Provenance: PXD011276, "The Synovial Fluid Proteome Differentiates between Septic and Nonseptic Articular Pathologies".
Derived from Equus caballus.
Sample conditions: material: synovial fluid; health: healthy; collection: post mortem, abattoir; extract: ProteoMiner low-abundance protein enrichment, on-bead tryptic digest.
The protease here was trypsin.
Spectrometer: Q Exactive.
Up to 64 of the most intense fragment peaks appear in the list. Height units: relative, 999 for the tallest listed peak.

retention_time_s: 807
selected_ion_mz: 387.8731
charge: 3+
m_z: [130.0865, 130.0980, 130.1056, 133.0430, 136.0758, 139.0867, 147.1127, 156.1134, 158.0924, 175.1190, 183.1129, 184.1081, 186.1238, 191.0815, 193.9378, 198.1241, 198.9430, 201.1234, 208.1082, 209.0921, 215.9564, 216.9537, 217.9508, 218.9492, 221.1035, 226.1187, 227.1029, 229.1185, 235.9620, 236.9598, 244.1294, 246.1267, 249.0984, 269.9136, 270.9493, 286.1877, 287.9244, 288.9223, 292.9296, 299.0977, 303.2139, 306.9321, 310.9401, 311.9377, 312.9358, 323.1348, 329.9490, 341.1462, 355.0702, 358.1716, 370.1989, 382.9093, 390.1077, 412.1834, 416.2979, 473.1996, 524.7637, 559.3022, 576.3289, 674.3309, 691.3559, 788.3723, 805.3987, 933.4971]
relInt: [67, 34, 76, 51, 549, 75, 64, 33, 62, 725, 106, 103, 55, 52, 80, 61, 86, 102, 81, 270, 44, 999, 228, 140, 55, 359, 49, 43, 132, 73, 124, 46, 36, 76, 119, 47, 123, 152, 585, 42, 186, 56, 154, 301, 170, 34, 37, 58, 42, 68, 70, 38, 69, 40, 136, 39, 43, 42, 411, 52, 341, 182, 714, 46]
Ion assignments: y1 at 175.12 | y2 at 303.21 | y3 at 416.30 | y4 at 576.33 | y5 at 691.36 | y6 at 805.40 | y7 at 933.50 | y8++ at 524.76 | b2 at 229.12 | y1-NH3 at 158.09 | y2-NH3 at 286.19 | y4-NH3 at 559.30 | y5-NH3 at 674.33 | y6-NH3 at 788.37 | a2 at 201.12 | internal DKN at 358.17 | internal NDC[+57.0215] at 390.11 | internal DKND at 473.20 | Imm-C(cam) at 133.04
ID: IDKNDC[+57.0215]LKR
Assignment confidence: near certain
PTMs: carbamidomethylation on C6
Calculated monoisotopic mass: 1160.5972 Da
Error: +0.2 ppm
Share of listed intensity explained: 35%
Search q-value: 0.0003
Species: Equus caballus
Precursor neutral mass: 1160.597 Da
Residues whose order the peaks leave open: none